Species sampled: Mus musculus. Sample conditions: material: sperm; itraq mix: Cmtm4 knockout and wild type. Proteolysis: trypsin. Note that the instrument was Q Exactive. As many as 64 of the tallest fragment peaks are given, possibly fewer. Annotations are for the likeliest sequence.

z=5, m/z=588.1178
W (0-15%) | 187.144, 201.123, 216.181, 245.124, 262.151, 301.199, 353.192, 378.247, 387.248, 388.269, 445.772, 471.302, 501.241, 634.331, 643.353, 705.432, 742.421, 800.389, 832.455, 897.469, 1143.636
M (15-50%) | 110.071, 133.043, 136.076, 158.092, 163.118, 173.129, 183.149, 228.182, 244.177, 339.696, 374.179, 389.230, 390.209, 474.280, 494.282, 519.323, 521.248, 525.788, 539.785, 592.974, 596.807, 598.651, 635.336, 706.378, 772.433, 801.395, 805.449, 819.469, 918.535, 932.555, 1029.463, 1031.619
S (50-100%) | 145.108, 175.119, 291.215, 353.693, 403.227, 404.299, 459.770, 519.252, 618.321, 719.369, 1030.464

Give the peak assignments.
[(403.23, "b4 2+"), (353.69, "b3 2+"), (519.25, "y4"), (175.12, "y1"), (459.77, "b5 2+"), (719.37, "y6"), (618.32, "y5"), (145.11, "intact tag"), (390.21, "y3"), (805.45, "b4"), (706.38, "b3"), (596.81, "b7 2+"), (173.13, "internal TV-CO"), (918.54, "b5"), (158.09, "y1-NH3"), (539.79, "b6 2+"), (133.04, "immonium C(cam)"), (474.28, "internal SNK[iTRAQ4plex]"), (598.65, "b11 3+"), (387.25, "internal NK[iTRAQ4plex]"), (832.46, "y7"), (262.15, "y2"), (897.47, "b11 2+"), (201.12, "internal TV"), (245.12, "y2-NH3"), (501.24, "y4-H2O"), (1143.64, "y10")]

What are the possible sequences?
1. [iTRAQ4plex]-K[iTRAQ4plex]C[Carbamidomethyl]EVLC[Carbamidomethyl]NQSNK[iTRAQ4plex]PITLTVEQSR	near certain

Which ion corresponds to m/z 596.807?
The peak at m/z 596.807 is assigned to b7 2+, which represents the first 7 residues (KCEVLCN), charge 2+.

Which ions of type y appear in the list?
y1, y2, y3, y4, y5, y6, y7 and y10.

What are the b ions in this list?
b3, b4, b5, b6, b7 and b11.